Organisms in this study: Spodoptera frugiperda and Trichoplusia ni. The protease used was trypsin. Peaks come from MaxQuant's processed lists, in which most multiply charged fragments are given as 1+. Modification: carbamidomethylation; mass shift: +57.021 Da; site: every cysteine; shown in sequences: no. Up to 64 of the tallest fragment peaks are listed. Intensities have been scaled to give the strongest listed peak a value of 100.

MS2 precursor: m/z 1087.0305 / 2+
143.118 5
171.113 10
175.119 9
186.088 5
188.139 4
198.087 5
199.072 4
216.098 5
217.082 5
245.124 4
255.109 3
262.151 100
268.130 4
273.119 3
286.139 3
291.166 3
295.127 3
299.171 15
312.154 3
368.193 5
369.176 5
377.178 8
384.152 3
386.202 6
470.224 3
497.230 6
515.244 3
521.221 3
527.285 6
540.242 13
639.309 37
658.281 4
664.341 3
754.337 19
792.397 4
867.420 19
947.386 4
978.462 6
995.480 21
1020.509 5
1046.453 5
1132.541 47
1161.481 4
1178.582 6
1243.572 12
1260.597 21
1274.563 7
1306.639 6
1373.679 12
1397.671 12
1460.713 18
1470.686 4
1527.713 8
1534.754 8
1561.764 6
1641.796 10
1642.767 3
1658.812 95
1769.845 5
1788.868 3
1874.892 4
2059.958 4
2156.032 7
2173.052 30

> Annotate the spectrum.
175.119 y1
262.151 y2
377.178 y3
540.242 y4
639.309 y5
754.337 y6
867.420 y7
995.480 y8
1132.541 y9
1260.597 y10
1373.679 y11
1460.713 y12
1561.764 y13
1658.812 y14
1874.892 y16
2059.958 y18
171.113 b2
299.171 b3
386.202 b4
515.244 b5
1178.582 b11
1306.639 b12
1534.754 b14
245.124 y2-NH3
978.462 y8-NH3
1243.572 y10-NH3
1641.796 y14-NH3
1769.845 y15-H2O
368.193 b4-H2O
369.176 b4-NH3
497.230 b5-H2O
143.118 a2
2173.052 precursor
186.088 GQ internal
198.087 QS-H2O internal
199.072 SE-H2O internal
216.098 QS internal
217.082 SE internal
255.109 GQS-H2O internal
268.130 PTS-H2O internal
273.119 GQS internal
286.139 PTS internal
527.285 PTSLQ internal
664.341 PTSLQH internal

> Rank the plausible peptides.
#1 LGQSEPTSLQHQLDVYDSR (99%)

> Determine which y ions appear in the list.
y1, y2, y3, y4, y5, y6, y7, y8, y9, y10, y11, y12, y13, y14, y16 and y18.

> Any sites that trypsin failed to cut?
The peptide contains none.

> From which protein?
transketolase (LOC118277790, A0A9R0EQN3, Spodoptera frugiperda), residues 184 to 202 (shared; other genes: 2).

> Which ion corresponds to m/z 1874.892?
The ion y16 accounts for m/z 1874.892: the last 16 residues (SEPTSLQHQLDVYDSR), charge 1+.